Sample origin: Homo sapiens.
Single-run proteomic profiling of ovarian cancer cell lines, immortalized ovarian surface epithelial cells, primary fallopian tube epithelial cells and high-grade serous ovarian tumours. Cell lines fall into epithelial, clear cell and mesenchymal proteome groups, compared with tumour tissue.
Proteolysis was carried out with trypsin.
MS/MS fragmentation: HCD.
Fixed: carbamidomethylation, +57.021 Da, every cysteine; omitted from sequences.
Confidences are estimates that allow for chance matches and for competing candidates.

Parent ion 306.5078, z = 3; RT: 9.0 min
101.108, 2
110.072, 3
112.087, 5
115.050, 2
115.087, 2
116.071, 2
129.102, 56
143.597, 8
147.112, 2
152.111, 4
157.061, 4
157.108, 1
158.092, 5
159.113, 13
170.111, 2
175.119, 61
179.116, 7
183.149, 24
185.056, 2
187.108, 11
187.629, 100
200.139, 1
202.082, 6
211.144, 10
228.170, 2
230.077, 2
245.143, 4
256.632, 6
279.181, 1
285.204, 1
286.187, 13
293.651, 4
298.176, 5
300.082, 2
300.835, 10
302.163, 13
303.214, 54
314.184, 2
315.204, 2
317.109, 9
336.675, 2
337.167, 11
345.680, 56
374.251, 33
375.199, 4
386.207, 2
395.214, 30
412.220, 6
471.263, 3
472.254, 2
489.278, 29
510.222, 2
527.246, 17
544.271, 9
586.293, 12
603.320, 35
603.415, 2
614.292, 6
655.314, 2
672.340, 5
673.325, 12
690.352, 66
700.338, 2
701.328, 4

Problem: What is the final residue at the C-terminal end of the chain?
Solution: R = arginine.

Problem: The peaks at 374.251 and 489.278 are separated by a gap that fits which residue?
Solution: They sit 115.027 apart, and that matches aspartate (D) (residue mass 115.027).

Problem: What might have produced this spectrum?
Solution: KVSNDAKR
Conf.: 0.90

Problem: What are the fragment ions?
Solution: a1 101.108; R-NH3 immonium 112.087; y2-NH3²⁺ 143.597; y2²⁺ 152.111; y1-H2O 157.108; y1-NH3 158.092; internal-VS-CO 159.113; y1 175.119; y3-NH3²⁺ 179.116; internal-VS 187.108; y3²⁺ 187.629; internal-AK 200.139; internal-SN 202.082; b2-NH3 211.144; b2 228.170; internal-ND 230.077; y4²⁺ 245.143; y2-H2O 285.204; y2-NH3 286.187; y5-NH3²⁺ 293.651; b3-NH3 298.176; precursor-NH3³⁺ 300.835; y5²⁺ 302.163; y2 303.214; b3 315.204; internal-SND 317.109; y6-H2O²⁺ 336.675; y6-NH3²⁺ 337.167; y6²⁺ 345.680; y3 374.251; y7-H2O²⁺ 386.207; y7²⁺ 395.214; b4-NH3 412.220; y4-H2O 471.263; y4-NH3 472.254; y4 489.278; b5-NH3 527.246; b5 544.271; y5-NH3 586.293; y5 603.320; y6-H2O 672.340; y6-NH3 673.325; y6 690.352

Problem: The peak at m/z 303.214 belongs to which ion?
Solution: The ion y2 gives the peak at m/z 303.214; it corresponds to the last 2 residues (KR), charge 1+.

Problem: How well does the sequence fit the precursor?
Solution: That is an error of -8.1 ppm, since the calculated m/z is 306.5103.

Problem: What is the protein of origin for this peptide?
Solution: Protein disulfide-isomerase A4 (PDIA4, P13667), residues 401 to 408.